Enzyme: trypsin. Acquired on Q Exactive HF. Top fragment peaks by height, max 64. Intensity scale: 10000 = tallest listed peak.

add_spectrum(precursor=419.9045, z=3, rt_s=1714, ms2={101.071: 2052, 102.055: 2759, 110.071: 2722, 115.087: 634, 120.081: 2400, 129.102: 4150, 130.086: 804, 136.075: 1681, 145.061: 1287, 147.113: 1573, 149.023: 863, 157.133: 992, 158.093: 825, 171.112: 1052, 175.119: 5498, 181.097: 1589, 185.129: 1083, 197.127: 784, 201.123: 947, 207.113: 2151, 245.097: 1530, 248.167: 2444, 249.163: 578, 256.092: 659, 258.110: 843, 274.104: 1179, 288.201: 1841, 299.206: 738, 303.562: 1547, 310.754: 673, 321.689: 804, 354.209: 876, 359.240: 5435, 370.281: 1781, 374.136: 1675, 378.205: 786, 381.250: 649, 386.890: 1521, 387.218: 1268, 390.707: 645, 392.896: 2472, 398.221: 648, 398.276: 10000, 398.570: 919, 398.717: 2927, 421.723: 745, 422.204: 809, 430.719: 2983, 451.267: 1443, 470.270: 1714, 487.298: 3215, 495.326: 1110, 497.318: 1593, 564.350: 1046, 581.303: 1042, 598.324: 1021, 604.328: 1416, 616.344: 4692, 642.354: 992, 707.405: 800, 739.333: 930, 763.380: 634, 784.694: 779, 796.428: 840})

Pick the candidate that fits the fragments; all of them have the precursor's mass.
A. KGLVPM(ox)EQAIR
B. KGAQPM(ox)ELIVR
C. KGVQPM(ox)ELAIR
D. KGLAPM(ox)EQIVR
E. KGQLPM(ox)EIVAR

The answer is KGLVPM(ox)EQAIR, option A. How many b and y ions match? 13 for A, 1 for B, 3 for C, 2 for D and 1 for E.

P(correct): 0.99
Fragment assignments: 101.071 -> immonium Q, 102.055 -> immonium E, 157.133 -> internal AI-CO, 158.093 -> y1-NH3, 171.112 -> internal GL, 175.119 -> y1, 185.129 -> internal AI, 197.127 -> internal VP, 245.097 -> internal PM(ox), 248.167 -> b5^2, 258.110 -> internal EQ, 288.201 -> y2, 299.206 -> b3, 321.689 -> b6^2, 359.240 -> y3, 370.281 -> a4, 374.136 -> internal PM(ox)E, 381.250 -> b4-NH3, 398.276 -> b4, 398.570 -> parent-CH4SO^3, 398.717 -> y7-CH4SO^2, 422.204 -> y7-NH3^2, 430.719 -> y7^2, 470.270 -> y4-NH3, 487.298 -> y4, 495.326 -> b5, 598.324 -> y5-H2O, 616.344 -> y5, 642.354 -> b6, 707.405 -> b7-CH4SO, 763.380 -> y6, 796.428 -> y7-CH4SO